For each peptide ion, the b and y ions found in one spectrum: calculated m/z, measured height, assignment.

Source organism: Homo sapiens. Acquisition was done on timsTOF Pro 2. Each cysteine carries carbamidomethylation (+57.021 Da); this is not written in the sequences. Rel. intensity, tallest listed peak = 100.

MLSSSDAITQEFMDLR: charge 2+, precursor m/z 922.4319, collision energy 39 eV
* 288.203/36 <y2>
* 332.164/16 <b3>
* 403.230/100 <y3>
* 419.196/38 <b4>
* 506.228/39 <b5>
* 534.270/22 <y4>
* 621.255/33 <b6>
* 681.339/42 <y5>
* 692.292/47 <b7>
* 805.376/47 <b8>
* 810.381/54 <y6>
* 906.424/26 <b9>
* 938.440/31 <y7>
* 1034.482/25 <b10>
* 1039.488/6 <y8>
* 1152.572/51 <y9>
* 1223.609/18 <y10>
* 1310.593/6 <b12>
* 1338.636/34 <y11>
* 1512.700/14 <y13>
* 1599.732/22 <y14>

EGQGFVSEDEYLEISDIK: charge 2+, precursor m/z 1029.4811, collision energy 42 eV
* 618.288/85 <b6>
* 704.383/70 <y6>
* 817.467/100 <y7>
* 834.363/84 <b8>
* 980.530/36 <y8>
* 1109.573/42 <y9>
* 1224.599/18 <y10>
* 1440.674/70 <y12>
* 1483.622/16 <b13>
* 1539.742/52 <y13>

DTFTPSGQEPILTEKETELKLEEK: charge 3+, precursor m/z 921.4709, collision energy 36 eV
* 217.082/21 <b2>
* 364.150/21 <b3>
* 465.198/100 <b4>
* 646.377/17 <y5>
* 649.283/13 <b6>
* 759.461/15 <y6>
* 795.435/4 <y13²⁺>
* 834.363/16 <b8>
* 900.504/20 <y15²⁺>
* 963.405/27 <b9>
* 965.025/41 <y16²⁺>
* 1029.054/16 <y17²⁺>
* 1057.565/37 <y18²⁺>
* 1101.081/13 <y19²⁺>
* 1149.607/79 <y20²⁺>
* 1200.131/31 <y21²⁺>
* 1273.665/4 <y22²⁺>

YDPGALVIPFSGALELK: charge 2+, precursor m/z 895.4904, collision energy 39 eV
* 279.098/19 <b2>
* 389.239/31 <y3>
* 433.172/41 <b4>
* 502.324/35 <y4>
* 504.209/91 <b5>
* 573.361/25 <y5>
* 617.293/65 <b6>
* 716.361/70 <b7>
* 717.414/47 <y7>
* 829.445/100 <b8>
* 864.483/31 <y8>
* 961.535/72 <y9>
* 1073.567/31 <b10>
* 1074.619/58 <y10>
* 1173.688/34 <y11>
* 1286.772/41 <y12>
* 1288.657/29 <b13>

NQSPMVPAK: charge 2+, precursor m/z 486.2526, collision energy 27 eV
* 243.109/56 <b2>
* 315.203/55 <y3>
* 330.141/44 <b3>
* 414.271/32 <y4>
* 545.312/30 <y5>
* 558.234/27 <b5>
* 642.364/64 <y6>
* 657.302/36 <b6>
* 729.396/100 <y7>
* 857.455/21 <y8>

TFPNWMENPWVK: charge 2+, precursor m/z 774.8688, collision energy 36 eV
* 249.123/38 <b2>
* 529.313/74 <y4>
* 643.356/70 <y5>
* 772.399/29 <y6>
* 777.339/62 <b6>
* 903.439/100 <y7>
* 906.381/55 <b7>
* 1020.424/15 <b8>
* 1089.519/74 <y8>
* 1203.562/58 <y9>
* 1300.614/55 <y10>
* 1402.625/48 <b11>

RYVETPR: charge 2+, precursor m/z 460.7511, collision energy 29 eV
* 272.172/15 <y2>
* 320.172/19 <b2>
* 373.219/21 <y3>
* 419.240/30 <b3>
* 502.262/25 <y4>
* 548.283/41 <b4>
* 601.330/65 <y5>
* 649.330/40 <b5>
* 746.383/12 <b6>
* 764.394/100 <y6>

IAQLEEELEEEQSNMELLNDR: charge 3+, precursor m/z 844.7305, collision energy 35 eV
* 290.146/24 <y2>
* 313.187/21 <b3>
* 404.189/75 <y3>
* 426.271/35 <b4>
* 502.745/31 <y8²⁺>
* 517.273/100 <y4>
* 546.261/42 <y9²⁺>
* 555.314/19 <b5>
* 610.290/18 <y10²⁺>
* 630.357/73 <y5>
* 674.812/25 <y11²⁺>
* 684.356/25 <b6>
* 739.333/40 <y12²⁺>
* 759.400/60 <y6>
* 803.854/33 <y13²⁺>
* 813.399/38 <b7>
* 860.396/32 <y14²⁺>
* 890.440/36 <y7>
* 924.918/24 <y15²⁺>
* 926.483/29 <b8>
* 1004.483/29 <y8>
* 1053.960/35 <y17²⁺>
* 1055.526/17 <b9>
* 1091.515/38 <y9>
* 1110.502/9 <y18²⁺>
* 1184.568/30 <b10>
* 1210.050/20 <y20²⁺>
* 1219.574/9 <y10>
* 1313.611/13 <b11>
* 1348.616/9 <y11>
* 1441.669/12 <b12>
* 1477.659/10 <y12>
* 1528.701/16 <b13>

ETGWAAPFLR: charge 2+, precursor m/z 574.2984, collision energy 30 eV
* 231.098/12 <b2>
* 288.119/15 <b3>
* 288.203/7 <y2>
* 435.271/13 <y3>
* 474.198/11 <b4>
* 532.324/100 <y4>
* 545.235/23 <b5>
* 603.361/87 <y5>
* 616.273/8 <b6>
* 674.398/85 <y6>
* 860.394/14 <b8>
* 860.478/27 <y7>
* 917.499/29 <y8>
* 973.478/2 <b9>
* 1018.547/2 <y9>

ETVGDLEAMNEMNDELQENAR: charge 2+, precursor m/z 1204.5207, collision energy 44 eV
* 246.156/100 <y2>
* 360.199/65 <y3>
* 489.242/91 <y4>
* 615.298/84 <b6>
* 617.300/40 <y5>
* 730.384/72 <y6>
* 744.341/44 <b7>
* 815.378/34 <b8>
* 859.427/13 <y7>
* 946.419/55 <b9>
* 974.454/97 <y8>
* 1088.497/45 <y9>
* 1189.504/54 <b11>
* 1320.545/47 <b12>
* 1434.588/11 <b13>

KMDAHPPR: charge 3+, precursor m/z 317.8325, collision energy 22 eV
* 253.645/50 <y4²⁺>
* 272.172/48 <y2>
* 289.164/45 <y5²⁺>
* 346.677/58 <y6²⁺>
* 369.224/100 <y3>
* 375.170/31 <b3>
* 412.198/58 <y7²⁺>
* 446.207/30 <b4>
* 506.283/55 <y4>
* 577.320/47 <y5>
* 583.266/57 <b5>
* 692.347/43 <y6>

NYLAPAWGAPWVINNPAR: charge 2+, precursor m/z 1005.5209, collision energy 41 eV
* 246.156/29 <y2>
* 278.114/31 <b2>
* 343.209/45 <y3>
* 391.198/40 <b3>
* 457.252/32 <y4>
* 462.235/100 <b4>
* 559.287/22 <b5>
* 571.295/28 <y5>
* 630.325/21 <b6>
* 684.379/24 <y6>
* 783.447/24 <y7>
* 816.404/33 <b7>
* 873.425/34 <b8>
* 944.462/59 <b9>
* 969.526/32 <y8>
* 1066.579/34 <y9>
* 1137.616/21 <y10>
* 1194.638/21 <y11>
* 1326.663/6 <b12>
* 1380.717/24 <y12>
* 1548.807/22 <y14>